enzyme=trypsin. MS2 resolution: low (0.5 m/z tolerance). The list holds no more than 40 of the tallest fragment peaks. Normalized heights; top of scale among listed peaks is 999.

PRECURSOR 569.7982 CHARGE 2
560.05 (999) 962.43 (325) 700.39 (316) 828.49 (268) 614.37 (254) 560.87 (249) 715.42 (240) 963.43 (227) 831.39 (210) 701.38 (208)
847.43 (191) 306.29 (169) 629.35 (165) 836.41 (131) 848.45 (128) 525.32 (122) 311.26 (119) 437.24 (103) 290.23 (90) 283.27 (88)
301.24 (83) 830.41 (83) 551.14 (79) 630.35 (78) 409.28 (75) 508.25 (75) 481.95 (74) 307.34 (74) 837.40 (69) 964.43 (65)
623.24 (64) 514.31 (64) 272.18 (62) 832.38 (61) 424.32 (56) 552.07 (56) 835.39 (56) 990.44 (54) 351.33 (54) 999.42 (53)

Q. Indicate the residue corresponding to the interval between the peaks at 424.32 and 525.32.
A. The gap is 101.00, which matches threonine (T), residue mass 101.05.

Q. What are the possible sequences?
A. FYITPDLNR - 99%

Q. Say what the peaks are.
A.
mz,ion
272.18,y_2-NH3
283.27,a_2
311.26,b_2
424.32,b_3
508.25,b_4-NH3
525.32,b_4
614.37,y_5
715.42,y_6
828.49,y_7

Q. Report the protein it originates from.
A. Transporter (A0A8W8I280), residues 304 to 312; it is shared, with other genes numbering 7.

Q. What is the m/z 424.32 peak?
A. m/z 424.32 = b_3; the first 3 residues (FYI), charge 1+.

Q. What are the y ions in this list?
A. y5, y6 and y7.